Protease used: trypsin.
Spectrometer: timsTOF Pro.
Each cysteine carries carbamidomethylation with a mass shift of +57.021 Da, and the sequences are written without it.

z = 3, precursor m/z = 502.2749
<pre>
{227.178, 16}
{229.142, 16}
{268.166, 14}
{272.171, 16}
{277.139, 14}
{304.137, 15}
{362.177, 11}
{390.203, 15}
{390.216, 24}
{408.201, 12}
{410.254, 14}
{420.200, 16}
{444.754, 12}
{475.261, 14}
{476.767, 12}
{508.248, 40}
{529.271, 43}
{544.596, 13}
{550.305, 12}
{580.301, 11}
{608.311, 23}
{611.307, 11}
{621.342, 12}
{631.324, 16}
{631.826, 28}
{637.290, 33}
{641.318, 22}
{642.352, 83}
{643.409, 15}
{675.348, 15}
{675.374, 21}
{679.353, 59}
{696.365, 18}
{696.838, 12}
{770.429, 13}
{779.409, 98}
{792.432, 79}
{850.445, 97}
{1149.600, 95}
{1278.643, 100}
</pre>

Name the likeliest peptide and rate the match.
LLEAEVAHLEQPR
Confidence: firm

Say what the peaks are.
b2	227.18
y2	272.17
y6++	390.22
y8++	475.26
HLEQ internal	508.25
y4	529.27
b11-H2O++	608.31
y11-NH3++	631.32
y5	642.35
y12++	696.37
y6	779.41
y7	850.45
y10	1149.60
y11	1278.64

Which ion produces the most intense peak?
The annotation at m/z 1278.643 is y11, which stands for the last 11 residues (EAEVAHLEQPR), charge 1+.